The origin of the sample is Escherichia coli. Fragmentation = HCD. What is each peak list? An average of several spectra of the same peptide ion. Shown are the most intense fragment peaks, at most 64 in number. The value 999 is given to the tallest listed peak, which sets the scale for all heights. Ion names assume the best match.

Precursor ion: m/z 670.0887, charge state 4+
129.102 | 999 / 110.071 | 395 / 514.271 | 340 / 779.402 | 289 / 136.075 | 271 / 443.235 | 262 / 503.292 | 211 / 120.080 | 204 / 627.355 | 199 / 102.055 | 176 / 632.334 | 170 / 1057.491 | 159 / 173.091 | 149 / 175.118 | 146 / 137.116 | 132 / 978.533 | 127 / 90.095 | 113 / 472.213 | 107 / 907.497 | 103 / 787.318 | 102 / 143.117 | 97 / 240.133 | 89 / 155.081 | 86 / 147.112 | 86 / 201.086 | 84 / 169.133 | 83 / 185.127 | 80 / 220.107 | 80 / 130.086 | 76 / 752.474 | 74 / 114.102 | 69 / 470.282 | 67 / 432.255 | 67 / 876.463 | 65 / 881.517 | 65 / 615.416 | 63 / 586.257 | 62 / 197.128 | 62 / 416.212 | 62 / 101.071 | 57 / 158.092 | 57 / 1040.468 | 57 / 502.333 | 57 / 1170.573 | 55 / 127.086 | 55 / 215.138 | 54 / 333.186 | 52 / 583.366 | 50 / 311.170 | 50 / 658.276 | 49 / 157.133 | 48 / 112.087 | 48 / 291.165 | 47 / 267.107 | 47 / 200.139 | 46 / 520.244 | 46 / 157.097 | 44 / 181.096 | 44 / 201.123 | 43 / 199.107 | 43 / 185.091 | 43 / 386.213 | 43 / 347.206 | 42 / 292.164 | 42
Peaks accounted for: 175.118 = y_1 | 333.186 = y_3 | 432.255 = y_4 | 503.292 = y_5 | 632.334 = y_6 | 779.402 = y_7 | 907.497 = y_8 | 978.533 = y_9 | 201.086 = b_2 | 416.212 = b_4 | 158.092 = y_1-NH3 | 311.170 = b_3-H2O | 173.091 = a_2 | 347.206 = int. AKF | 102.055 = imm(E) | 110.071 = imm(H) | 112.087 = imm(R-NH3) | 120.080 = imm(F)
Peptide: AEKSPVNHNVDHEEIAKFEAVASR, fairly confident
Modifications: none | Theoretical neutral mass: 2676.3256 Da | Explained intensity: 33% | Backbone bonds with an ion: 10 of 23 | Species: Escherichia coli | Residues the ladder does not order: A1-E2, K3-S4, P5-I15, A22-S23